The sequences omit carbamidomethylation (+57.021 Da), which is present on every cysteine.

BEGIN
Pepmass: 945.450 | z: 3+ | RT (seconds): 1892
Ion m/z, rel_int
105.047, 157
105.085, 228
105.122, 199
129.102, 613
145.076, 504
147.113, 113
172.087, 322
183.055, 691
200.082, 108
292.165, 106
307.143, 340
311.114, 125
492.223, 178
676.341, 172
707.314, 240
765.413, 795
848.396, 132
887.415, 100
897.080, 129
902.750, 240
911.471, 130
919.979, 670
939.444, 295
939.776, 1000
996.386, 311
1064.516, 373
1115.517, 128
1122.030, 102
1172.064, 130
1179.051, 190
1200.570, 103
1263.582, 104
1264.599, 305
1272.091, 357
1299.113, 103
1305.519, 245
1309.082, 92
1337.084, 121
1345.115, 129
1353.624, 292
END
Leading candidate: KYWNDCEPPDSRRPSEIVIGQCK
Assignment confidence: very high, 99%
Close rivals: n/a
Chemical formula: C121H188N36O39S2; Theoretical neutral mass: 2833.3276 Da; Matched intensity: 71%; Cleavages seen: 12 of 22; Protein's organism: Homo sapiens; Measured neutral mass: 2833.328 Da
Fragment matches:
  129.102 y(1)-H2O
  147.113 y(1)
  292.165 b(2)
  307.143 y(2)
  492.223 y(4)
  707.314 b(5)
  765.413 y(13)++
  848.396 y(21)+++
  902.750 y(22)+++
  911.471 y(16)-NH3++
  919.979 y(16)++
  939.444 parent-H2O+++
  939.776 parent-NH3+++
  996.386 b(7)
  1064.516 y(18)++
  1115.517 b(18)++
  1122.030 y(19)++
  1172.064 b(19)++
  1179.051 y(20)++
  1200.570 b(20)++
  1263.582 y(21)-NH3++
  1264.599 b(21)++
  1272.091 y(21)++
  1305.519 b(10)
  1345.115 y(22)-NH3++
  1353.624 y(22)++

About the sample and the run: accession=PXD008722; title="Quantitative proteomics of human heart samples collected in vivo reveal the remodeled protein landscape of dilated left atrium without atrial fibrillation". Source organism: Homo sapiens. Conditions of this sample: material: right atrium biopsy; clinical group: mitral valve regurgitation; fraction: 2. The enzyme used for digestion was trypsin. Spectra were acquired by HCD fragmentation; the instrument was Q Exactive.